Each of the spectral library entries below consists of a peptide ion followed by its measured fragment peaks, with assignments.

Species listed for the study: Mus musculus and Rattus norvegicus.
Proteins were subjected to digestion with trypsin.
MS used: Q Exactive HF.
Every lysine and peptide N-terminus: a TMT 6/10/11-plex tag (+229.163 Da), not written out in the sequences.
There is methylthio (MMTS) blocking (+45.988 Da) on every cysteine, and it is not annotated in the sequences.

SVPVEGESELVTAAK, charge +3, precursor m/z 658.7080
169.06   7 <int(EG-H2O)>,
169.13   8 <int(VP-CO)>,
170.04   2,
181.06   3,
183.11   2 <int(VT-H2O)>,
185.16   3 <int(LV-CO)>,
187.07   17 <int(EG)>,
188.16   3,
197.13   7 <int(VP)>,
199.07   23 <int(ES-H2O)>,
201.12   3 <int(VT)>,
213.16   3 <int(LV)>,
215.14   3,
217.08   14 <int(ES)>,
221.05   3,
230.17   41 <tag ion>,
238.08   4,
256.09   16,
257.16   11,
289.21   9 <a1>,
296.19   2 <int(VPV)>,
299.19   2,
314.21   2 <int(LVT)>,
316.11   4 <int(EGE)>,
316.20   2,
317.20   45 <b1>,
330.16   4 <int(SEL)>,
349.11   3,
367.12   7,
371.22   9,
376.27   49 <y1>,
385.13   12,
388.27   20 <a2>,
398.26   8 <b2-H2O>,
399.73   15,
415.27   3,
416.27   91 <b2>,
416.30   3,
446.31   3,
447.31   95 <y2>,
464.25   19,
498.76   20,
507.77   8,
513.32   4 <b3>,
514.18   3,
518.35   55 <y3>,
563.28   26,
584.39   8 <a4>,
612.39   65 <b4>,
618.39   4,
619.39   100 <y4>,
700.45   8 <y5-H2O>,
713.44   7 <a5>,
718.46   30 <y5>,
741.43   68 <b5>,
798.45   28 <b6>,
831.55   9 <y6>,
850.49   2,
927.49   31 <b7>,
996.51   18 <b8-H2O>,
1014.53   7 <b8>,
1115.58   3,
1143.57   46 <b9>,
1256.65   11 <b10>
How sure: secure

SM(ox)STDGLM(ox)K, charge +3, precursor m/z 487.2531
110.07   19,
116.07   7,
120.08   8,
125.07   7,
136.07   21,
143.12   10,
153.06   9,
158.09   7,
173.13   30,
173.15   7,
175.12   23,
176.16   7,
188.16   8,
193.14   9,
201.12   7,
226.12   6,
230.16   20,
230.17   100 <tag ion>,
240.13   10,
287.19   39,
288.20   6,
289.21   15 <a1>,
299.19   8,
317.20   35 <b1>,
339.68   8,
350.11   7,
358.26   12 <y1-H2O>,
369.70   8,
372.24   7,
376.27   85 <y1>,
384.24   7,
386.26   23,
400.24   13 <b2-CH4SO>,
418.25   8,
428.21   6,
432.29   7,
444.26   9,
459.27   8,
459.31   61 <y2-CH4SO>,
464.23   26 <b2>,
499.34   14,
523.31   52 <y2>,
531.29   8,
551.27   10 <b3>,
552.37   6,
553.37   7,
560.32   6,
573.33   30,
580.36   14,
592.35   7,
597.68   6,
616.31   6,
629.42   7 <y4-CH4SO>,
630.84   26,
652.31   8 <b4>,
679.38   10,
694.35   10,
703.34   20 <b5-CH4SO>,
740.34   7,
760.36   13 <b6-CH4SO>,
767.34   9 <b5>,
776.43   6,
777.43   8,
824.36   38 <b6>
How sure: secure

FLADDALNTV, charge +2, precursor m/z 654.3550
118.09   4 <y1>,
120.08   6 <immonium F>,
136.07   3,
143.08   5,
144.10   3,
153.06   3,
155.12   3,
157.13   3 <int(LA-CO)>,
170.09   4,
171.08   7,
173.13   4,
173.15   3,
175.12   3,
176.16   3,
183.11   6,
185.13   2 <int(LA)>,
186.15   2,
187.07   1 <int(AD)>,
188.10   8 <int(NT-CO)>,
188.16   4,
198.09   3 <int(NT-H2O)>,
199.07   1,
201.12   10 <y2-H2O>,
216.10   15 <int(NT)>,
219.13   15 <y2>,
228.13   6 <int(LN)>,
229.12   7,
229.15   1,
230.17   57 <tag ion>,
231.06   6 <int(DD)>,
270.14   10,
298.14   3,
302.10   1 <int(ADD)>,
315.16   18 <y3-H2O>,
316.15   13 <y3-NH3>,
329.18   1 <int(LNT)>,
349.24   20 <a1>,
376.23   1,
376.27   4,
377.24   46 <b1>,
388.10   3,
396.21   3,
445.29   6,
462.32   8 <a2>,
490.32   28 <b2>,
501.18   1,
561.36   17 <b3>,
572.22   3,
578.38   1,
586.81   2,
676.38   32 <b4>,
693.41   3,
719.43   5,
773.40   2 <b5-H2O>,
790.41   3,
791.41   88 <b5>,
834.45   6 <a6>,
844.44   2 <b6-H2O>,
861.45   5,
862.45   100 <b6>,
947.53   7 <a7>,
975.53   39 <b7>,
978.52   1,
1089.57   13 <b8>
How sure: secure

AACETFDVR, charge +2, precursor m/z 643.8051
112.09   3 <immonium R-NH3>,
116.07   5,
120.08   18 <immonium F>,
136.07   2,
142.10   6,
158.09   10 <y1-NH3>,
173.13   3,
175.12   33 <y1>,
183.11   2,
186.15   3,
187.11   3,
188.16   5,
195.07   2,
201.12   2,
212.10   2,
215.14   3,
229.17   2,
230.17   50 <tag ion>,
241.08   5,
242.15   2,
245.08   2,
257.16   6 <y2-NH3>,
258.11   3,
273.21   6 <a1>,
274.19   100 <y2>,
296.16   3,
301.21   13 <b1>,
344.25   2 <a2>,
369.14   2,
372.24   10 <b2>,
376.27   12,
486.77   2,
490.32   12,
496.83   9,
497.33   10,
521.24   5 <b3>,
543.33   6,
553.26   3,
554.34   7,
554.84   7,
603.40   6,
604.40   9,
614.37   3,
622.29   6 <a4>,
635.87   6,
636.37   7,
650.28   8 <b4>,
684.69   2,
691.34   3,
732.44   6,
733.32   2 <b5-H2O>,
750.43   7,
751.33   7 <b5>,
862.49   6,
871.49   2,
876.61   2,
899.50   3,
915.51   2,
986.40   3 <y8>,
1013.42   56 <b7>,
1128.47   2,
1129.48   7,
1130.46   3,
1132.49   4
How sure: secure